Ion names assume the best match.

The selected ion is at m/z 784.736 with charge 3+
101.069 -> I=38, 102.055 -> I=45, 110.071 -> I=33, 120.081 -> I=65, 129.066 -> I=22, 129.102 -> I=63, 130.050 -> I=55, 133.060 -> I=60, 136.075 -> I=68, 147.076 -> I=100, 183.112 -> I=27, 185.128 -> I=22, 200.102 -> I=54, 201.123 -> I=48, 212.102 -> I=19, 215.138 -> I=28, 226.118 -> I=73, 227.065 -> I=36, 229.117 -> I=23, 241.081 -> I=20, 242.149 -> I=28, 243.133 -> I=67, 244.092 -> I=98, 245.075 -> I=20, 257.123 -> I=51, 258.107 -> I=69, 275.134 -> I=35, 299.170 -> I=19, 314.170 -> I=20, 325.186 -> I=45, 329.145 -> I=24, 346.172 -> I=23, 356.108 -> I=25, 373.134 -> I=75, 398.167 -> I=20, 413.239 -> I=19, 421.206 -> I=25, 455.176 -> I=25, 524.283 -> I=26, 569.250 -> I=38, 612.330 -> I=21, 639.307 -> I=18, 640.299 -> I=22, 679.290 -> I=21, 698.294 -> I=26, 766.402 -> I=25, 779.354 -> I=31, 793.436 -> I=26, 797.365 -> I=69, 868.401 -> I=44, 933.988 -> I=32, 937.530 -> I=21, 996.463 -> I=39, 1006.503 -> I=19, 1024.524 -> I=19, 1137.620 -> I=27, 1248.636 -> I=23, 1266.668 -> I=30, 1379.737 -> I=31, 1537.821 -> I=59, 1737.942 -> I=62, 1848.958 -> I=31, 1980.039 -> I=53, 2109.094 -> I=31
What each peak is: y8 at 937.53; y10 at 1137.62; y11 at 1266.67; y12 at 1379.74; y14 at 1537.82; y16 at 1737.94; y17^2 at 933.99; y18 at 1980.04; y19 at 2109.09; b2 at 244.09; b3 at 373.13; y2-H2O at 242.15; y2-NH3 at 243.13; y4-NH3^2 at 226.12; y11-H2O at 1248.64; y17-H2O at 1848.96; b2-NH3 at 227.07; b3-NH3 at 356.11; b7-H2O at 797.37; int. AIE at 314.17; Imm-Q at 101.07; Imm-E at 102.06; Imm-H at 110.07
Peptide: DQELESLSAIEAELEKVAHQL (confidence 90%)
PTMs: none
Formula: C101H166N26O38
Monoisotopic mass: 2351.1856 Da
Share of listed intensity explained: 41%
Cleavages seen: 9 of 20
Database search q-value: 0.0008
Measured neutral mass: 2351.186 Da
Residues the ladder does not order: D1-Q2, S6-L7, S8-A9, A12-E13, L14-L21

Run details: Organisms in this study: Homo sapiens and Mus musculus. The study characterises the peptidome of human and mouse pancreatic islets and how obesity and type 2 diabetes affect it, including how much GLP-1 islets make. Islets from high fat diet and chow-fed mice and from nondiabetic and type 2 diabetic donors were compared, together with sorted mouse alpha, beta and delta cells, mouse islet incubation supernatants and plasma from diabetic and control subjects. Was there a digestion step? No, the peptides were measured without protease treatment. The instrument used was Q Exactive.